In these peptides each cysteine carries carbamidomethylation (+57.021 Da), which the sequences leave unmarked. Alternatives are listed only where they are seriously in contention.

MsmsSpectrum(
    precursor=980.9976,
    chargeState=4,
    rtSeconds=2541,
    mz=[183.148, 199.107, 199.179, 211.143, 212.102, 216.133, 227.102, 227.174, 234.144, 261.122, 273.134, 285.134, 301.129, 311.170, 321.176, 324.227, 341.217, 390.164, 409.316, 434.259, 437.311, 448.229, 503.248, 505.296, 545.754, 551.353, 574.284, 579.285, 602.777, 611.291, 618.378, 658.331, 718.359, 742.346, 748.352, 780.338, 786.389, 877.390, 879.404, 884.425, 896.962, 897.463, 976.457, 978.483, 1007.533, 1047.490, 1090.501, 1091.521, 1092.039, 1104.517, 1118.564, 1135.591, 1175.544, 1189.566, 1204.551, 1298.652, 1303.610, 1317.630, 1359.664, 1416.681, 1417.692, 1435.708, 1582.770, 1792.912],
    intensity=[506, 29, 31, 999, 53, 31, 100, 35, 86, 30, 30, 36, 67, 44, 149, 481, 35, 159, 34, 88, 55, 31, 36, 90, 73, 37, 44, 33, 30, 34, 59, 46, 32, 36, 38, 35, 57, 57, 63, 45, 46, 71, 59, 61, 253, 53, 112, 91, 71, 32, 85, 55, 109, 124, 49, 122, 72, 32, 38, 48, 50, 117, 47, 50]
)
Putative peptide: [Delta:H(2)C(2)]-LALLNPNVHYHEVNVPEYPLFHYQPYELALSSK (90%)
Modifications: an acetaldehyde adduct on the N-terminus
Precursor mass error: -8.3 ppm
Share of listed intensity explained: 78%
Backbone bonds with an ion: 16 of 32
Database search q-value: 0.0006
From protein: Candidate alpha-glycosyltransferase Glycosyltransferase family 4 (Fjoh_4580, A5FB42)
Precursor neutral mass: 3919.961 Da
Residues the ladder does not order: L1-A2, P6-E17, P19-L20, P25-E27, S32-K33
Ions assigned:
mz,ion
234.14,y2
321.18,y3
434.26,y4
505.30,y5
618.38,y6
1007.53,y9
1135.59,y10
1298.65,y11
1435.71,y12
718.36,y12^2
1582.77,y13
1792.91,y15
896.96,y15^2
978.48,y16^2
211.14,b2
324.23,b3
437.31,b4
551.35,b5
216.13,y2-H2O
1118.56,y10-NH3
1417.69,y12-H2O
183.15,a2
409.32,a4
199.11,PE-CO internal
199.18,LL-CO internal
212.10,NP internal
227.10,PE internal
227.17,LL internal
261.12,YP internal
273.13,HY-CO internal
285.13,FH internal
301.13,HY internal
311.17,PNV internal
341.22,LLN internal
390.16,PEY internal
448.23,PNVH internal
503.25,EYPL internal
574.28,PYELA internal
611.29,PNVHY internal
658.33,PLFHY internal
748.35,PNVHYH internal
786.39,PLFHYQ internal
897.46,y15^2 M+1

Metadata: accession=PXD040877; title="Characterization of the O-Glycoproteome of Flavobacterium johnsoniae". The sample was taken from Flavobacterium johnsoniae UW101. Sample details: strain: UW101; material: soluble fraction; extract: SDS-PAGE gel bands, trypsin digest. The protease used was trypsin. Data acquired on Orbitrap Fusion Lumos.